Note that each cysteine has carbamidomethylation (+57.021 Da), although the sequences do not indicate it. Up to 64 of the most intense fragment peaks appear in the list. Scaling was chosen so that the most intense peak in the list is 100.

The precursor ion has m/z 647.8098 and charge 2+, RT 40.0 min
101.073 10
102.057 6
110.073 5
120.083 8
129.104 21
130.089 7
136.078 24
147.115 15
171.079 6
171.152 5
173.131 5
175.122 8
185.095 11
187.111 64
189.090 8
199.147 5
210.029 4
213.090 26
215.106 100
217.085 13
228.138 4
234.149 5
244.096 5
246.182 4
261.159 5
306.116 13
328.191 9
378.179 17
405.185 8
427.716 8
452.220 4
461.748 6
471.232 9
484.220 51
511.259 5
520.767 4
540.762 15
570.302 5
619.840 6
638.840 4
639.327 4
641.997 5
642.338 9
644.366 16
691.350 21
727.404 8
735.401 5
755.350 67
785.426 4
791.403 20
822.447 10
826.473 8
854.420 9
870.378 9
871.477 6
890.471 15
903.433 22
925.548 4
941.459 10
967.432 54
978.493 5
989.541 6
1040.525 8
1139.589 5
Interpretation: DVLPDPM[Oxidation]YNSK
Certainty: confident, 99%
Alternative assignments: none
Elemental formula: C56H87N13O20S; Precursor mass error: +10.8 ppm; Bonds covered: 7 of 10; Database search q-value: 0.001; Observed mass: 1293.605 Da; Stretches of unproven order: D1-V2, P6-M7, Y8-N9
Fragment matches: 129.10: y1-H2O | 130.09: y1-NH3 | 136.08: imm. Y | 147.12: y1 | 185.10: PD-CO internal | 187.11: a2 | 213.09: PD internal | 215.11: b2 | 234.15: y2 | 328.19: b3 | 378.18: y6²⁺ | 452.22: y8-CH4SO²⁺ | 484.22: y8²⁺ | 511.26: y4 | 540.76: y9²⁺ | 691.35: y6-CH4SO | 755.35: y6 | 870.38: y7 | 903.43: y8-CH4SO | 967.43: y8

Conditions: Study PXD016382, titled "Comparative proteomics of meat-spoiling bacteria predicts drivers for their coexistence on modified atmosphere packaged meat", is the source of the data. Experimental condition: material: bacterial cells; medium: meat simulation medium; time: exponential growth phase. Proteins were subjected to digestion with trypsin. Measured on Q Exactive HF-X (HCD).